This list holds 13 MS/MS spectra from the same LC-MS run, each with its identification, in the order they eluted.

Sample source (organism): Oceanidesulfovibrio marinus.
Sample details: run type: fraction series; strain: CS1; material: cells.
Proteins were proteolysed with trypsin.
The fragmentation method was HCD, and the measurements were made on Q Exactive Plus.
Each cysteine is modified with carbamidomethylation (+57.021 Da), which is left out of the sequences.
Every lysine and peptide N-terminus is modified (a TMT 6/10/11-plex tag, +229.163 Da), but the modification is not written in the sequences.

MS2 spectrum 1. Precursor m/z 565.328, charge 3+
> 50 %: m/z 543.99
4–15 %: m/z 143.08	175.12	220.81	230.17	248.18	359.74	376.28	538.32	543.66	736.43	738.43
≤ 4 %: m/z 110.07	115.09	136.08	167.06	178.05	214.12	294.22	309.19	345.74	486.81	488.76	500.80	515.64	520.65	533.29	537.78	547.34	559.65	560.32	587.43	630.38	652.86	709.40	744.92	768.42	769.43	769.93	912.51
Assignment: KMPGQM[Oxidation]GNK
Posterior probability: 90%
Not ruled out: -
Monoisotopic mass: 1692.9624 Da
Assignments:
230.17: intact tag
294.22: b1++
359.74: b2++
376.28: y1
488.76: y7++
500.80: b5++
543.99: p-CH4SO+++
547.34: y3
559.65: p-NH3+++
587.43: b1
630.38: y4-CH4SO
912.51: y7-CH4SO

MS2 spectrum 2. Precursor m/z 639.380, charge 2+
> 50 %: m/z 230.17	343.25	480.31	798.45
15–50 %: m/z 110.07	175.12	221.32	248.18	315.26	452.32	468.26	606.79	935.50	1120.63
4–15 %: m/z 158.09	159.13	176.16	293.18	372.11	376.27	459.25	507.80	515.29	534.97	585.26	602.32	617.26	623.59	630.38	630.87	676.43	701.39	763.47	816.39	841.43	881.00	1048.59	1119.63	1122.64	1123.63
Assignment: LHPVSPATAR
Posterior probability: 99%
Not ruled out: -
Monoisotopic mass: 1276.7455 Da
Assignments:
110.07: H immonium
158.09: y1-NH3
175.12: y1
230.17: intact tag
315.26: a1
343.25: b1
452.32: a2
459.25: y9-H2O++
468.26: y9++
480.31: b2
507.80: b8-H2O++
515.29: y5
602.32: y6
630.38: p-H2O++
630.87: p-NH3++
676.43: b4
701.39: y7
763.47: b5
798.45: y8
935.50: y9

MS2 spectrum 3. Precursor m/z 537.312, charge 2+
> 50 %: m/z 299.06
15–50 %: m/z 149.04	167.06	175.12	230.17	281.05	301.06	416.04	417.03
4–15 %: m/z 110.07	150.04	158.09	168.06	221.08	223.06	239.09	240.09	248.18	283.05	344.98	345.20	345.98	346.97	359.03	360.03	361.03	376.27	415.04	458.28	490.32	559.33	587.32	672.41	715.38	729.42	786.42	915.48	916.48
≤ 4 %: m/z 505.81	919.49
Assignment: DLEQAIR
Posterior probability: 99%
Not ruled out: -
Monoisotopic mass: 1072.6080 Da
Assignments:
158.09: y1-NH3
175.12: y1
230.17: intact tag
345.20: b1
458.28: b2
559.33: a3
587.32: b3
715.38: b4
729.42: y6
786.42: b5

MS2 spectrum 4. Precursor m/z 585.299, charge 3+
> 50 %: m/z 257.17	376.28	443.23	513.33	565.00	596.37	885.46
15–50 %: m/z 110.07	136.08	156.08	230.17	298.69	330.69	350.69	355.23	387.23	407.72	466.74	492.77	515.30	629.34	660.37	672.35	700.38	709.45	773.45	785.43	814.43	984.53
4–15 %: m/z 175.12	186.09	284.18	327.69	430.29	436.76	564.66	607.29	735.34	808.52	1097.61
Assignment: EQGAGIYAQTMAER
Posterior probability: 90%
Not ruled out: -
Monoisotopic mass: 1752.8668 Da
Assignments:
136.08: Y immonium
175.12: y1
230.17: intact tag
607.29: y5
672.35: b5
735.34: y6
785.43: b6

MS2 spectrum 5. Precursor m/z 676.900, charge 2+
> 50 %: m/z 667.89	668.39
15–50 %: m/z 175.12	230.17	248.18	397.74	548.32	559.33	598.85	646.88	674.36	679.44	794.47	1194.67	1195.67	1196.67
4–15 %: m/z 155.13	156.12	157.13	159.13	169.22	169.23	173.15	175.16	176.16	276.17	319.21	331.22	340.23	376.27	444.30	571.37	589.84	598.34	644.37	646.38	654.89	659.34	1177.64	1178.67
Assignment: TLDDFKR
Posterior probability: 98%
Not ruled out: -
Monoisotopic mass: 1351.7865 Da
Assignments:
175.12: y1
230.17: intact tag
331.22: b1
397.74: y4++
444.30: b2
559.33: b3
667.89: p-H2O++
668.39: p-NH3++
674.36: b4
679.44: y3
794.47: y4
1178.67: b6

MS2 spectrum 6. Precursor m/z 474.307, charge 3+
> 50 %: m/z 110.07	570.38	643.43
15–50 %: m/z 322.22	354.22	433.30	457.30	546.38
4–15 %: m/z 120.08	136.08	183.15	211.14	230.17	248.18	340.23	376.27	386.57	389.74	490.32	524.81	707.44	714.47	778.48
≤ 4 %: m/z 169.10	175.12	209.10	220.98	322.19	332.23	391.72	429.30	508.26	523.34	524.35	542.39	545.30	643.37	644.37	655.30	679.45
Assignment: AGVLHAPLGK
Posterior probability: 99%
Not ruled out: -
Monoisotopic mass: 1419.8968 Da
Assignments:
110.07: H immonium
169.10: internal AP
183.15: internal PL-CO
209.10: internal HA
211.14: internal PL
230.17: intact tag
322.19: internal LHA
322.22: y4++
354.22: b5++
376.27: y1
389.74: b6++
429.30: a3
433.30: y2
457.30: b3
542.39: a4
546.38: y3
570.38: b4
643.43: y4
679.45: a5
707.44: b5
714.47: y5
778.48: b6

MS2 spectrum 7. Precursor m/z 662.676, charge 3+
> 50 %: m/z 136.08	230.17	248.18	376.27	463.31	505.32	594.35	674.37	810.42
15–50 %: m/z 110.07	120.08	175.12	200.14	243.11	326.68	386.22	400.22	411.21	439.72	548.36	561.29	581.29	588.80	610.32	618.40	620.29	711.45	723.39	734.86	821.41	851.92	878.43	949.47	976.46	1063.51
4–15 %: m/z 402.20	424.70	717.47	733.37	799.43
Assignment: MAEIM[Oxidation]GANISEMSK
Posterior probability: 99%
Not ruled out: -
Monoisotopic mass: 1985.0038 Da
Assignments:
230.17: intact tag
243.11: internal GAN
376.27: y1
463.31: y2
561.29: b3
594.35: y3
674.37: b4
723.39: y4
810.42: y5
821.41: b5
878.43: b6
949.47: b7
1063.51: b8

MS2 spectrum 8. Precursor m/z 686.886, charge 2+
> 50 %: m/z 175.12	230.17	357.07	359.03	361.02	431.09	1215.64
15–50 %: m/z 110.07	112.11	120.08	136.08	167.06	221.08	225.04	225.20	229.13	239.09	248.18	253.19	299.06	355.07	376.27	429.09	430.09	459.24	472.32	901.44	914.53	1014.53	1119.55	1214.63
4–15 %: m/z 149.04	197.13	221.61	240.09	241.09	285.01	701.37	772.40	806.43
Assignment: GGDELAELIAR
Posterior probability: 99%
Not ruled out: -
Monoisotopic mass: 1371.7561 Da
Assignments:
175.12: y1
229.13: y2-NH3
230.17: intact tag
459.24: b3
472.32: y4
701.37: b5
772.40: b6
901.44: b7
914.53: y8
1014.53: b8

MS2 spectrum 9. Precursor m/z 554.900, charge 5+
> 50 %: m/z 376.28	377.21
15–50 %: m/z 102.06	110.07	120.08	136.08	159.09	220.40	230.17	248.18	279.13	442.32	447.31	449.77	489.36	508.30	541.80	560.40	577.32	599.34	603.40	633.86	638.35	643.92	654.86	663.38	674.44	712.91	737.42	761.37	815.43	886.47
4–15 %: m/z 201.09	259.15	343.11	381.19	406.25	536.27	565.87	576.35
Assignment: M[Oxidation]PADTLQCALVQAEVSHANIK
Posterior probability: 99%
Not ruled out: -
Monoisotopic mass: 2769.4559 Da
Assignments:
102.06: E immonium
110.07: H immonium
201.09: internal AE
230.17: intact tag
376.28: y1
377.21: b1
406.25: y5++
449.77: y6++
489.36: y2
599.34: y9++
603.40: y3
654.86: y10-NH3++
663.38: y10++
674.44: y4
712.91: y11++
761.37: b5

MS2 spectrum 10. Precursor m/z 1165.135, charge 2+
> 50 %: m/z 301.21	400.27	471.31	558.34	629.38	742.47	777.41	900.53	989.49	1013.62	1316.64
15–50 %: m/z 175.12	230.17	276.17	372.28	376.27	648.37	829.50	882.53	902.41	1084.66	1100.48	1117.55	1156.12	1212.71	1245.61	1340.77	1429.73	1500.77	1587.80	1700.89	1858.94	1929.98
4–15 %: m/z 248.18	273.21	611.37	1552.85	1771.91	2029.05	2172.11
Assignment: AVASALSAIAQQPDEASTITR
Posterior probability: 99%
Not ruled out: -
Monoisotopic mass: 2328.2488 Da
Assignments:
175.12: y1
230.17: intact tag
273.21: a1
276.17: y2
301.21: b1
372.28: a2
400.27: b2
471.31: b3
558.34: b4
611.37: b5-H2O
629.38: b5
648.37: y6
742.47: b6
777.41: y7
829.50: b7
882.53: b8-H2O
900.53: b8
989.49: y9
1013.62: b9
1084.66: b10
1117.55: y10
1156.12: p-H2O++
1212.71: b11
1245.61: y11
1316.64: y12
1340.77: b12
1429.73: y13
1500.77: y14
1552.85: b14
1587.80: y15
1700.89: y16
1771.91: y17
1858.94: y18
1929.98: y19
2029.05: y20

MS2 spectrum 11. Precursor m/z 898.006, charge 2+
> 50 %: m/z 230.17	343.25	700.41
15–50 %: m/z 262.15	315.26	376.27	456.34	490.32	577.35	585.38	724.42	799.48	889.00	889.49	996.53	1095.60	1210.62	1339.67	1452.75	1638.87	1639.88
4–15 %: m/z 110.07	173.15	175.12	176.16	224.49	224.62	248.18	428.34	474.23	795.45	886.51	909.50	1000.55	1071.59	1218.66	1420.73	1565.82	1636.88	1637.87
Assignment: LIEDVSNAFSNK
Posterior probability: 99%
Not ruled out: -
Monoisotopic mass: 1793.9929 Da
Assignments:
230.17: intact tag
315.26: a1
343.25: b1
376.27: y1
428.34: a2
456.34: b2
490.32: y2
577.35: y3
585.38: b3
700.41: b4
724.42: y4
795.45: y5
799.48: b5
886.51: b6
889.00: p-H2O++
889.49: p-NH3++
909.50: y6
996.53: y7
1000.55: b7
1071.59: b8
1095.60: y8
1210.62: y9
1218.66: b9
1339.67: y10
1452.75: y11

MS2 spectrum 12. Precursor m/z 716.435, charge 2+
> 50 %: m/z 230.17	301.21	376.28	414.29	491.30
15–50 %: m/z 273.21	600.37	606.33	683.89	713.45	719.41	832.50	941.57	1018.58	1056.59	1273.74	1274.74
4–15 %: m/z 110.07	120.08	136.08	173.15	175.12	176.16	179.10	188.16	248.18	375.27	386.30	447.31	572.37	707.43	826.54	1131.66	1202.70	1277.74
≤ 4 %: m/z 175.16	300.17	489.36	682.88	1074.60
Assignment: ALWLLDDK
Posterior probability: 99%
Not ruled out: -
Monoisotopic mass: 1430.8539 Da
Assignments:
230.17: intact tag
273.21: a1
300.17: internal LW
301.21: b1
376.28: y1
386.30: a2
414.29: b2
491.30: y2
572.37: a3
600.37: b3
606.33: y3
707.43: p-H2O++
713.45: b4
719.41: y4
826.54: b5
832.50: y5
941.57: b6
1018.58: y6
1056.59: b7
1131.66: y7

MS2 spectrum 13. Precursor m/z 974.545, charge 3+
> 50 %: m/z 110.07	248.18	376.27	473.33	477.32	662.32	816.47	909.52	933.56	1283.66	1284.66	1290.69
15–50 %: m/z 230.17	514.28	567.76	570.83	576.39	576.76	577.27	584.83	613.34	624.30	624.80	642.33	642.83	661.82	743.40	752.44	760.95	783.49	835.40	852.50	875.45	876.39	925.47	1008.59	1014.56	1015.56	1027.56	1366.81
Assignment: IAQDAGLEIILHQPMEPISYPK
Posterior probability: 90%
Not ruled out: -
Monoisotopic mass: 2920.6138 Da
Assignments:
110.07: H immonium
230.17: intact tag
376.27: y1
473.33: y2
752.44: b12++
816.47: b13++
933.56: y6
1027.56: b8
1290.69: y9
1366.81: b11